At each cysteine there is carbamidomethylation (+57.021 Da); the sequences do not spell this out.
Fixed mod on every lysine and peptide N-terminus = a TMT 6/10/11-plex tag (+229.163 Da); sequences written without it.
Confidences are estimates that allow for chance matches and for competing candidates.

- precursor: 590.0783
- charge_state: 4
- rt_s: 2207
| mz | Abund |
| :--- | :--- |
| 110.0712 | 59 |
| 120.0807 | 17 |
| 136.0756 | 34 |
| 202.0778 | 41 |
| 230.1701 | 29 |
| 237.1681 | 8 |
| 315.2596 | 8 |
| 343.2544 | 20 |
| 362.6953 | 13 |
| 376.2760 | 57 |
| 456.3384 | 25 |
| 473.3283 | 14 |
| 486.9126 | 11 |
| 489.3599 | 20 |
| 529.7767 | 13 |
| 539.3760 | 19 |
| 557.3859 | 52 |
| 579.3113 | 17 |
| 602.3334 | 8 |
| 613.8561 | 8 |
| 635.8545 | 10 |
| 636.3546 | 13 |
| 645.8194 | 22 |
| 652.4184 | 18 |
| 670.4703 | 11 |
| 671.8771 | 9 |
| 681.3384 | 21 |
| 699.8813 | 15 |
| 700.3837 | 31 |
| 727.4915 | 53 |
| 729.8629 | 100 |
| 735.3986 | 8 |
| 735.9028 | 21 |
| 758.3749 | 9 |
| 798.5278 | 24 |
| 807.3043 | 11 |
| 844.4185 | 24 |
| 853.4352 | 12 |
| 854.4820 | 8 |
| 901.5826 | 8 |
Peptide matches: no reliable match
Observed mass: 2356.284 Da

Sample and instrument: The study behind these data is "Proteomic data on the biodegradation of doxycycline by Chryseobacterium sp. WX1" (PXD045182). Source species: Chryseobacterium sp. P567. Protease used: trypsin. Fragmentation: HCD; instrument: Orbitrap Exploris 480.